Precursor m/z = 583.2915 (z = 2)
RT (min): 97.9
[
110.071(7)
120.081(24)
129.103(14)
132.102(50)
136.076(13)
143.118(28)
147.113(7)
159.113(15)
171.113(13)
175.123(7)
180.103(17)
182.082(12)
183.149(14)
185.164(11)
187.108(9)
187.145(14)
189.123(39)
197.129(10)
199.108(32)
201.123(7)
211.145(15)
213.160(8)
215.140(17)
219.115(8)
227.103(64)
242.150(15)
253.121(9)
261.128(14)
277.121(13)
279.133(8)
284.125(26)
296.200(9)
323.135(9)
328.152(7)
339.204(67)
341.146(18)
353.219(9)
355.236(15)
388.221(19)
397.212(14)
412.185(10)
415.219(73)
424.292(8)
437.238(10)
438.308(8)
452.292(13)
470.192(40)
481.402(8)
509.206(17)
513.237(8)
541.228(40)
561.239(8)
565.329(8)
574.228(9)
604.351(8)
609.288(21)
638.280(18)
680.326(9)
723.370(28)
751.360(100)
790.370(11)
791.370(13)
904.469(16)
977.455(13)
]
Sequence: APGGEEPLPEGL
Assignment confidence: 99%
PTMs: none | Formula: C51H80N12O19 | Monoisotopic mass: 1164.5663 Da | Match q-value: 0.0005 | From protein: Citrate synthase, mitochondrial (cs, Q7ZVY5) | Position in protein: 110-121 | Organism: Danio rerio
Peak annotations: y1 = 132.10; y2-H2O = 171.11; y2 = 189.12; int(PEG) = 284.13; int(PGGE) = 341.15; y4-H2O = 397.21; b5 = 412.19; y4 = 415.22; int(EPLP) = 437.24; int(PGGEE) = 470.19; b6 = 541.23; b7 = 638.28; a8 = 723.37; b8 = 751.36; b10 = 977.46

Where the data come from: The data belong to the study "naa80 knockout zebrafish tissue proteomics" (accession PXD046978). Species sampled: Danio rerio. The sample: material: gut; genotype: wild type. Enzyme used for proteolysis: trypsin. Instrument: Orbitrap Exploris 480, HCD.